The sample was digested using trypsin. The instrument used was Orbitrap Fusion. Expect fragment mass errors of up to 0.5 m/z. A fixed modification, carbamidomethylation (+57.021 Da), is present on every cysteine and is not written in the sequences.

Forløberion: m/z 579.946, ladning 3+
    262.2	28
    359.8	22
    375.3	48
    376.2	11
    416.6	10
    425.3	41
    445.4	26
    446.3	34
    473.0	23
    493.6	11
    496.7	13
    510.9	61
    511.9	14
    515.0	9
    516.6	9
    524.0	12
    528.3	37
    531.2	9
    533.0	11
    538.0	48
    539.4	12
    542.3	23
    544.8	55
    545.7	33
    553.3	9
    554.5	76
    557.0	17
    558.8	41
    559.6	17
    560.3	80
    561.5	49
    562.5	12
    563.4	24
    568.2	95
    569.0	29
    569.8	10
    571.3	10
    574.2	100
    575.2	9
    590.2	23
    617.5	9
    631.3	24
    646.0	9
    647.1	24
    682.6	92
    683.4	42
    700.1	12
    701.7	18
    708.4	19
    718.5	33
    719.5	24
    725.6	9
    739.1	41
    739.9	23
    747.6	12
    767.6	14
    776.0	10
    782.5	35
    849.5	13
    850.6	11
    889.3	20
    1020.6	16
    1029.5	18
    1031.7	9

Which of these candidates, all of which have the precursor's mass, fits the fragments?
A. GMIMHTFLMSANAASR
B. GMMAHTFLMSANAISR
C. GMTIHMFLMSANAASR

GMMAHTFLMSANAISR (B). Matches (b and y ions) = 6 for A, 21 for B and 4 for C.

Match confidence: high, 99%
Peaks accounted for: 262.2 -> y2; 359.8 -> y7++; 375.3 -> y3; 376.2 -> y3 13C; 425.3 -> y8++; 445.4 -> b8++; 446.3 -> y4; 510.9 -> b9++; 528.3 -> b5; 542.3 -> y5-H2O; 554.5 -> b10++; 560.3 -> y5; 574.2 -> p-H2O+++; 631.3 -> y6; 647.1 -> b12++; 682.6 -> b13++; 718.5 -> y7; 739.1 -> b14++; 782.5 -> b15++; 849.5 -> y8; 1020.6 -> b9